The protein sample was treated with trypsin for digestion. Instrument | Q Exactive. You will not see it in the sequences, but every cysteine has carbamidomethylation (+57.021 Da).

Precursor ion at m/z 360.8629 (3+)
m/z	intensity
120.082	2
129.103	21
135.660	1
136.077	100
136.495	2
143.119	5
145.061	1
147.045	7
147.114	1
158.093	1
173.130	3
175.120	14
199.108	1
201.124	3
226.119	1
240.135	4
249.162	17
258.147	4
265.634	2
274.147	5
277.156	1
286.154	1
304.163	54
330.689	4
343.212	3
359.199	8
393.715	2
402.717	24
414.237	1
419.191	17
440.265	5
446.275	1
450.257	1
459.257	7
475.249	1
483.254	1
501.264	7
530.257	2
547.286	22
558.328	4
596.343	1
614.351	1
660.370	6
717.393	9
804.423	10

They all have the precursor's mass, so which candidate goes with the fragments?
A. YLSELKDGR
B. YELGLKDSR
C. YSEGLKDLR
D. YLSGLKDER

Answer D: YLSGLKDER. b and y ions that find a matching peak: 7 for A, 2 for B, 2 for C and 13 for D.

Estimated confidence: 0.99
Fragment matches: {"Y immonium": 136.077, "y2": 304.163, "y7++": 402.717, "y4": 547.286, "y3": 419.191, "a2": 249.162, "y1": 175.120, "y7": 804.423, "y6": 717.393, "y6++": 359.199, "y8++": 459.257, "y5": 660.370, "y4++": 274.147, "int LSG": 258.147, "y5++": 330.689, "int LSG-H2O": 240.135, "int LS-CO": 173.130, "int LS": 201.124, "y7-H2O++": 393.715, "y4-NH3++": 265.634, "y4-NH3": 530.257, "int SG": 145.061, "b2": 277.156, "int GLKD": 414.237, "y2-H2O": 286.154, "y1-NH3": 158.093, "y8-H2O++": 450.257}